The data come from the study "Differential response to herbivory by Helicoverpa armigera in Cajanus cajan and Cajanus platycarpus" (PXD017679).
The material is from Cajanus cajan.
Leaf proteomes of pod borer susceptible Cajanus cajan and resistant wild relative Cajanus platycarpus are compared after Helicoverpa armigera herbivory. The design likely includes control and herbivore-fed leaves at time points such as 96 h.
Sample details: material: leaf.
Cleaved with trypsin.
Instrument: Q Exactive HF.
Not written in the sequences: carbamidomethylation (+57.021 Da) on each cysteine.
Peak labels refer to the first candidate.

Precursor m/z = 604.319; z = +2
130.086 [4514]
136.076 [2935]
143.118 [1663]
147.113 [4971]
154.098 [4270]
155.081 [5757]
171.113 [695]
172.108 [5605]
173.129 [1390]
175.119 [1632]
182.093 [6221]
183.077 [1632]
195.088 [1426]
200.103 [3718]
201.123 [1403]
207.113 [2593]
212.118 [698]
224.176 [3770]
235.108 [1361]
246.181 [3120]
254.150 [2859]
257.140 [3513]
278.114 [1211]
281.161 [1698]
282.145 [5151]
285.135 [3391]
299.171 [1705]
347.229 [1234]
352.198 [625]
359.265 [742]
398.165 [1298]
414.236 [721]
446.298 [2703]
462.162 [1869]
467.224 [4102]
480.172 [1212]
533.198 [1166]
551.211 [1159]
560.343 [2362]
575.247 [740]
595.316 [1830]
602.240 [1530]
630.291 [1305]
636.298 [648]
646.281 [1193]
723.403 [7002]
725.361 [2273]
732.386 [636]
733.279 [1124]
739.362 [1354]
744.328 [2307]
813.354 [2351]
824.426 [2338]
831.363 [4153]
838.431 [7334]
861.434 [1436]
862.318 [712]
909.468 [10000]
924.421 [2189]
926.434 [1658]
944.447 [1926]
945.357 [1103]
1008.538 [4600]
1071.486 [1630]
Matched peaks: y1-17 at 130.086, immonium Y at 136.076, int AV-28 at 143.118, y1 at 147.113, int AV at 171.113, a2 at 172.108, int SL-28 at 173.129, b2-18 at 182.093, b2-17 at 183.077, b2 at 200.103, int SL at 201.123, y2 at 246.181, int YN at 278.114, b3-18 at 281.161, b3-17 at 282.145, b3 at 299.171, b4-18 at 352.198, y3 at 359.265, int NSLV at 414.236, y4 at 446.298, b5-18 at 467.224, int DYNS at 480.172, y5 at 560.343, prec-18^2+ at 595.316, b6-18 at 630.291, y6 at 723.403, b7-18 at 744.328, b8-18 at 831.363, y7 at 838.431, y8 at 909.468, b9-18 at 944.447, y9 at 1008.538
Peptide: QAVADYNSLVK [almost certain]
Monoisotopic mass: 1206.6245 Da; Bonds covered: 9 of 10; Protein's organism: Cajanus cajan; Neutral mass: 1206.623 Da; Order not fixed by the main ion series: Q1-A2